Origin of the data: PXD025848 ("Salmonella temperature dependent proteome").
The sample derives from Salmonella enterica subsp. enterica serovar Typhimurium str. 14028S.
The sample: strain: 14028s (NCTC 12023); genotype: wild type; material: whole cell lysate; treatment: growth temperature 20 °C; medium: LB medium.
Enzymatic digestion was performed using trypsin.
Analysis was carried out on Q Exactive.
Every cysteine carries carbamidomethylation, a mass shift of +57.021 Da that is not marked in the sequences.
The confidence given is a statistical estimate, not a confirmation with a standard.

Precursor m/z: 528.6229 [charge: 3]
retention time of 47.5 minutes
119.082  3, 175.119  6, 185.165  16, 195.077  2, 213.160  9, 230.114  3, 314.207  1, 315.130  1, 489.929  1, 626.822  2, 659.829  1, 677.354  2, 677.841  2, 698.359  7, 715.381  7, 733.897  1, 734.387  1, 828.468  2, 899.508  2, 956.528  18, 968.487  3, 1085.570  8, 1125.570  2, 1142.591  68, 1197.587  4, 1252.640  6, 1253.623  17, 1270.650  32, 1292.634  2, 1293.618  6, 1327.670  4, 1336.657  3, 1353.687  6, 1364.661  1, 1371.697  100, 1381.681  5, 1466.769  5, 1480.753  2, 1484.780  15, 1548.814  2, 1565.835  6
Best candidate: VLTQGEGAIPARTDR (0.99)
Mods: none
Formula: C66H114N22O23
Theoretical neutral mass: 1582.8427 Da
Backbone bonds with an ion: 10 of 14
Observed mass: 1582.847 Da
Residues the ladder does not order: P10-D14
Peak assignments:
y1 175.12
a2 185.17
b2 213.16
TQ internal 230.11
b3 314.21
QGE internal 315.13
y12-H2O^2+ 626.82
y13-NH3^2+ 677.84
y6-NH3 698.36
y6 715.38
y14-NH3^2+ 734.39
y7 828.47
y8 899.51
y9 956.53
y10 1085.57
y11-NH3 1125.57
y11 1142.59
y12-H2O 1252.64
y12-NH3 1253.62
y12 1270.65
y13-H2O 1353.69
y13 1371.70
y14-H2O 1466.77
y14 1484.78